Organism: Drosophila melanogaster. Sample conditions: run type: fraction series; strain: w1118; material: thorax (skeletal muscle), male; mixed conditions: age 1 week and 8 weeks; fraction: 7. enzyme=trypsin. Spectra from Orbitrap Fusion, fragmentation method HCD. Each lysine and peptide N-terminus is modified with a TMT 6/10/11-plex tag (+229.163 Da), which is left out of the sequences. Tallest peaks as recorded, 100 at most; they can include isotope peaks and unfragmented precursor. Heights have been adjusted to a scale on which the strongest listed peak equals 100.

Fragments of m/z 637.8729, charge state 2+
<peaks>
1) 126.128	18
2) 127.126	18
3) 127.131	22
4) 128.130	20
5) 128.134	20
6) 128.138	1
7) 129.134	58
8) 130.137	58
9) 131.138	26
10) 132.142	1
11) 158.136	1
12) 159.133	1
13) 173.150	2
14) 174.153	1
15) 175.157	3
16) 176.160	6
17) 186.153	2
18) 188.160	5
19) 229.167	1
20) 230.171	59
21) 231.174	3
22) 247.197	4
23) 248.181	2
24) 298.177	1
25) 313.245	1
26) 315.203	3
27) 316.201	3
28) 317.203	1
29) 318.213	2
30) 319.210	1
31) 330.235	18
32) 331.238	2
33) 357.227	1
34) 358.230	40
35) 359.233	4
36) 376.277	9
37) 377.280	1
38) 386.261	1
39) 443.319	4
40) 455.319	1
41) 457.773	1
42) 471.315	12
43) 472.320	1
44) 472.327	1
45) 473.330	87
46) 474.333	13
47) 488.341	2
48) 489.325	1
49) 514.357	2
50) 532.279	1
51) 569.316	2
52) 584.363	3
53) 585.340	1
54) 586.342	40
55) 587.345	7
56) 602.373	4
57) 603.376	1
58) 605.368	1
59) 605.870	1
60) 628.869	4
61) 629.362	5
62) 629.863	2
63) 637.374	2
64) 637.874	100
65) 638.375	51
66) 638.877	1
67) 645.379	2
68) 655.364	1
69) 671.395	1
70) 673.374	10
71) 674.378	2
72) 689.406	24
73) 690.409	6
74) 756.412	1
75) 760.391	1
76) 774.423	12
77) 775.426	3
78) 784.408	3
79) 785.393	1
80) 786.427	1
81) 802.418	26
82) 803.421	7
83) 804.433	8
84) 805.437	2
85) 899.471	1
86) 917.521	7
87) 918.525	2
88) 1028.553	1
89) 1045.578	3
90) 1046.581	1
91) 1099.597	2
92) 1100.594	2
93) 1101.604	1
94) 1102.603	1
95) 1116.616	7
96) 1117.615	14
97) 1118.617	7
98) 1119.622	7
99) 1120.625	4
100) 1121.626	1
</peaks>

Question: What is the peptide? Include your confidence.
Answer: QLDSEPK [99%]

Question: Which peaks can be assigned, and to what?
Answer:
m/z 126.128: reporter ion
m/z 127.126: reporter ion
m/z 127.131: reporter ion
m/z 128.130: reporter ion
m/z 128.134: reporter ion
m/z 128.138: reporter ion
m/z 129.134: reporter ion
m/z 130.137: reporter ion
m/z 131.138: reporter ion
m/z 132.142: reporter ion isotope
m/z 230.171: tag ion
m/z 231.174: tag ion isotope
m/z 330.235: a1+
m/z 331.238: a1+ isotope
m/z 358.230: b1+
m/z 359.233: b1+ isotope
m/z 376.277: y1+
m/z 377.280: y1+ isotope
m/z 443.319: a2+
m/z 455.319: y2-H2O+
m/z 471.315: b2+
m/z 472.320: b2+ isotope
m/z 473.330: y2+
m/z 474.333: y2+ isotope
m/z 569.316: b3-NH3+
m/z 584.363: y3-H2O+
m/z 586.342: b3+
m/z 587.345: b3+ isotope
m/z 602.373: y3+
m/z 603.376: y3+ isotope
m/z 628.869: parent-H2O++
m/z 629.362: parent-NH3++
m/z 629.863: parent-NH3++ isotope
m/z 637.874: parent++
m/z 638.375: parent++ isotope
m/z 638.877: parent++ 2nd isotope
m/z 645.379: a4+
m/z 655.364: b4-H2O+
m/z 671.395: y4-H2O+
m/z 673.374: b4+
m/z 674.378: b4+ isotope
m/z 689.406: y4+
m/z 690.409: y4+ isotope
m/z 774.423: a5+
m/z 775.426: a5+ isotope
m/z 784.408: b5-H2O+
m/z 785.393: b5-NH3+
m/z 786.427: y5-H2O+
m/z 802.418: b5+
m/z 803.421: b5+ isotope
m/z 804.433: y5+
m/z 805.437: y5+ isotope
m/z 899.471: b6+
m/z 917.521: y6+
m/z 918.525: y6+ isotope

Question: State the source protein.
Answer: Tequila, isoform G (teq, Q9VSU2), residues 131 to 137; number of other genes with the same peptide: 1.

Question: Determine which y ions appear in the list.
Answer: y1, y2, y3, y4, y5 and y6.

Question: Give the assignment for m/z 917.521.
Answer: m/z 917.521 corresponds to y6+, i.e. the last 6 residues (LDSEPK), charge 1+.

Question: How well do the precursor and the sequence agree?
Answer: By calculation the m/z is 637.8715, which means an error of +2.3 ppm.